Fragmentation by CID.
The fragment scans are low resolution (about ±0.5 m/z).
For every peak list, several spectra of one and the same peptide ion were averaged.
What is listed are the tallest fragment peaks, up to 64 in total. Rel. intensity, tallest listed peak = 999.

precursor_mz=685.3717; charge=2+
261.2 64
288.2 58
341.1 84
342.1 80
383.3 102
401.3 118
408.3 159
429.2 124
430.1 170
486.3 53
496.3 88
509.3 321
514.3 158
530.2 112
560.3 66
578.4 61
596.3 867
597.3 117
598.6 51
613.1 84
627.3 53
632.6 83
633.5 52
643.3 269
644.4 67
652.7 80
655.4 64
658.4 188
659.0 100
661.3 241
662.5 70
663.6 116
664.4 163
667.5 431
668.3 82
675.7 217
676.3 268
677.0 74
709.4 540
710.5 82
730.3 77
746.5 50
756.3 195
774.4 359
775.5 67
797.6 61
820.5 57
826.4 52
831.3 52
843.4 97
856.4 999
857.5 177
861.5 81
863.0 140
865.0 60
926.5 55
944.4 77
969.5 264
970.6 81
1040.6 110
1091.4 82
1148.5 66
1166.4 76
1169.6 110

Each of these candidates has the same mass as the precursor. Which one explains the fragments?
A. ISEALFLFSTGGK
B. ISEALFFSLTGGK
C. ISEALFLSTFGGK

Option C. The matched b and y ions number 13 for A, 11 for B and 16 for C.

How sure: 99%
Identified fragments:
- y3, 261.2
- b4-H2O, 383.3
- b4, 401.3
- y4, 408.3
- a5, 486.3
- b5-H2O, 496.3
- y5, 509.3
- b5, 514.3
- y6-H2O, 578.4
- y6, 596.3
- y6 iso1, 597.3
- b6-H2O, 643.3
- b6-H2O iso1, 644.4
- b6, 661.3
- precursor-H2O++, 676.3
- y7, 709.4
- y7 iso1, 710.5
- a7, 746.5
- b7-H2O, 756.3
- b7, 774.4
- b7 iso1, 775.5
- b8-H2O, 843.4
- y8, 856.4
- y8 iso1, 857.5
- b8, 861.5
- b9-H2O, 944.4
- y9, 969.5
- y9 iso1, 970.6
- y10, 1040.6
- b11-H2O, 1148.5
- y11, 1169.6